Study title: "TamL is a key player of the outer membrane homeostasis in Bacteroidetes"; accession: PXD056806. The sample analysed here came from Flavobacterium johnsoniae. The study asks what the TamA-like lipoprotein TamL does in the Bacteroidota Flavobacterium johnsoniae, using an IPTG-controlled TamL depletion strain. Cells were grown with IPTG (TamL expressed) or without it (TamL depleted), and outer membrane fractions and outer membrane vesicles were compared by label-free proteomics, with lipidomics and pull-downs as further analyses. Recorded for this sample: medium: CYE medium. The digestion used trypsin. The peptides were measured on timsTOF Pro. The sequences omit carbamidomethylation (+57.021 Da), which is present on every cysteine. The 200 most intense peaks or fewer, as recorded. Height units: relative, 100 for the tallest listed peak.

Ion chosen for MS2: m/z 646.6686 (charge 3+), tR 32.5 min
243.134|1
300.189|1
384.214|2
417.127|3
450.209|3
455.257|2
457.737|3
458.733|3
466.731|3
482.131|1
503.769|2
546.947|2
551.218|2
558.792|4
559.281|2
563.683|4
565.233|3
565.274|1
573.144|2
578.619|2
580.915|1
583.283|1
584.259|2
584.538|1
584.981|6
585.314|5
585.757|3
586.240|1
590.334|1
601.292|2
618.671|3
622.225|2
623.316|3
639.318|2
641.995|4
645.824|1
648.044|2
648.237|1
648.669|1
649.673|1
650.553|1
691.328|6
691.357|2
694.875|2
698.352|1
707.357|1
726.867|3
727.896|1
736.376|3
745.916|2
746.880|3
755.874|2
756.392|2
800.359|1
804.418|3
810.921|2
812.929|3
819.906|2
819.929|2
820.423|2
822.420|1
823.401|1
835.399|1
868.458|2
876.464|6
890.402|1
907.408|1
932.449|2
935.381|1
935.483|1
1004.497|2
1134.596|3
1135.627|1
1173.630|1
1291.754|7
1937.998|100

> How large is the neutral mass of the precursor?
The calculation (m/z − 1.00728) × 3 returns 1936.984 Da.

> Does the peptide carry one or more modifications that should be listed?
No, nothing to report.

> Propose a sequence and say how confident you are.
#1 SVLEGHQAIAQIKDEDGK	0.99

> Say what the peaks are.
691.33: y6
804.42: y7
466.73: y8++
558.79: y10++
726.87: y13++
819.91: y15++
876.46: y16++
300.19: b3
623.32: b6
822.42: b8
935.48: b9
503.77: b10++
1134.60: b11
745.92: b14++
457.74: y8-H2O++
746.88: y14-NH3++
559.28: b11-NH3++
1938.00: parent

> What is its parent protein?
ABC-2 type transport system ATP-binding protein (SAMN05444388_102508, A0A1M5JFL4), residues 235 to 252.

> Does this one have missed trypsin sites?
1, located after K13.

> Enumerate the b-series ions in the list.
b3, b6, b8, b9, b10, b11 and b14.